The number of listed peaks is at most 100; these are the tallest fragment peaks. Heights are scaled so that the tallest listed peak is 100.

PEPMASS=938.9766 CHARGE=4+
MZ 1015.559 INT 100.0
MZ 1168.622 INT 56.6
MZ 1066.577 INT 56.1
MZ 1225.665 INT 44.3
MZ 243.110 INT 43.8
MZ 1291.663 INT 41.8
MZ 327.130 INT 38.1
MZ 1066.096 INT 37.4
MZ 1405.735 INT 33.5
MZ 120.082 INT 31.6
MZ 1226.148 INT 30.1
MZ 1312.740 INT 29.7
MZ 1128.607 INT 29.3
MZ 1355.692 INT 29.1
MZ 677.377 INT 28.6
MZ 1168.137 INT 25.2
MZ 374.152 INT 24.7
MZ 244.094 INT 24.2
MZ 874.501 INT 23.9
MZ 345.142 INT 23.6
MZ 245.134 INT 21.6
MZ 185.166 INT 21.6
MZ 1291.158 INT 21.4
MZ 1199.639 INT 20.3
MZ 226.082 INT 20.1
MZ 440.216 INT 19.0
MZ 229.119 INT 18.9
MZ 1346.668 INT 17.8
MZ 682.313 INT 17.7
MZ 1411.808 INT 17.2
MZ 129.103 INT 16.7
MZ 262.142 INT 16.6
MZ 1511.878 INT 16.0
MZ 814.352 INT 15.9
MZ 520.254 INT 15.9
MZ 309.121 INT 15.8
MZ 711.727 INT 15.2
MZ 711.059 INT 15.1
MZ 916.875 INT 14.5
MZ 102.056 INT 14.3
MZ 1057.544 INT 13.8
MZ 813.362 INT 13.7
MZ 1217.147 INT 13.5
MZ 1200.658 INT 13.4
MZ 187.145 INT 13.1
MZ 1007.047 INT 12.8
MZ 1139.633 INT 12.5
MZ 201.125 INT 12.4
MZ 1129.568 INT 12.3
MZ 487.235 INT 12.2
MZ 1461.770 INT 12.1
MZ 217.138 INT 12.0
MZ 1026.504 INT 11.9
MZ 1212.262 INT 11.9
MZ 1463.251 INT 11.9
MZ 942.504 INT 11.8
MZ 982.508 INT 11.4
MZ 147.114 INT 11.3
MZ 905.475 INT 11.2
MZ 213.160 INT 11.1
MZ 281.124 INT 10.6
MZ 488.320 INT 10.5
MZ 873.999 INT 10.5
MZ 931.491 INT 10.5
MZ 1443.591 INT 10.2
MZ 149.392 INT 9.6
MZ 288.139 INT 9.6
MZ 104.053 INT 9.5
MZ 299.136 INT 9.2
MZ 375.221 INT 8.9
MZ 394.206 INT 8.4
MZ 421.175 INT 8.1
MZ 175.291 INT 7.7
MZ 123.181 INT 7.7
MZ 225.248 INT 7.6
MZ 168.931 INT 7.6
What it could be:
1) ENTLNQMLVEMDGFTPADHVVVLAGTNRPDILDK (confidence 0.99)
Modifications: none
Molecular formula: C162H262N44O54S2
Monoisotopic mass: 3751.8549 Da
Error: +6.0 ppm
Share of listed intensity explained: 68%
Backbone bonds with an ion: 19 of 33
Organism: Saccharomyces cerevisiae
Measured neutral mass: 3751.877 Da
Residues whose order the peaks leave open: E1-N2, L4-M7, L8-V9, P16-D18, H19-V21, G25-D30
Peak identities:
* 102.056 = a(1)
* 104.053 = immonium M
* 120.082 = immonium F
* 129.103 = y(1)-H2O
* 147.114 = y(1)
* 185.166 = internal-LV-CO
* 201.125 = internal-VE-CO
* 213.160 = internal-LV
* 217.138 = internal-ML-CO
* 226.082 = b(2)-H2O
* 229.119 = internal-VE
* 243.110 = internal-NQ
* 244.094 = b(2)
* 245.134 = internal-ML
* 262.142 = y(2)
* 327.130 = b(3)-H2O
* 345.142 = b(3)
* 374.152 = internal-NQM
* 375.221 = y(3)
* 421.175 = internal-DGFT
* 440.216 = b(4)-H2O
* 487.235 = internal-LNQM
* 488.320 = y(4)
* 520.254 = internal-PADHV
* 677.377 = y(19)+++
* 682.313 = b(6)-H2O
* 711.059 = y(20)+++
* 813.362 = b(7)-H2O
* 814.352 = b(7)-NH3
* 873.999 = y(16)++
* 1007.047 = y(19)-NH3++
* 1015.559 = y(19)++
* 1026.504 = b(9)-NH3
* 1066.096 = y(20)++
* 1128.607 = y(10)
* 1139.633 = y(21)++
* 1168.137 = y(22)++
* 1199.639 = y(11)
* 1217.147 = y(23)-NH3++
* 1225.665 = y(23)++
* 1291.158 = y(24)++
* 1291.663 = y(24)++ M+1
* 1312.740 = y(12)
* 1346.668 = y(25)-H2O++
* 1355.692 = y(25)++
* 1411.808 = y(13)
* 1461.770 = y(27)++

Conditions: The material is from Saccharomyces cerevisiae. For digestion, trypsin was used. The data were collected using HCD fragmentation.